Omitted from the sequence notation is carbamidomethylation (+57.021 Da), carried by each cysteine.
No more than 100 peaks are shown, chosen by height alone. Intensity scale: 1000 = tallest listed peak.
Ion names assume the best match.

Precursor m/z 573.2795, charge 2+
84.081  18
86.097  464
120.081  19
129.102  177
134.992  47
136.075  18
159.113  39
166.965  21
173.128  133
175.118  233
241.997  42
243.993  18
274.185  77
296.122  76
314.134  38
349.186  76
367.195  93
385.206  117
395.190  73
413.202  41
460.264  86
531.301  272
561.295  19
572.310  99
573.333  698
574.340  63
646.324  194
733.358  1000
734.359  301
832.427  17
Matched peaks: 175.118 is y1; 531.301 is y4; 646.324 is y5; 733.358 is y6; 832.427 is y7; 314.134 is b3; 413.202 is b4; 296.122 is b3-H2O; 395.190 is b4-H2O; 86.097 is immonium L/I; 734.359 is y6 isotope
Shortlist:
* DTPVSDDLQR 40%
* other 60%

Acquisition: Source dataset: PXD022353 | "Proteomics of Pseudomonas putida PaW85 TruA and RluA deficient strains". The sample was prepared from Pseudomonas putida KT2440. Experimental condition: strain: PaW85 (KT2440 isogenic); material: whole cells; genotype: rluA deletion; medium: M9 glucose + casamino acids; time: mid-log phase. Cleavage enzyme: trypsin. The peptides were measured on LTQ Orbitrap XL.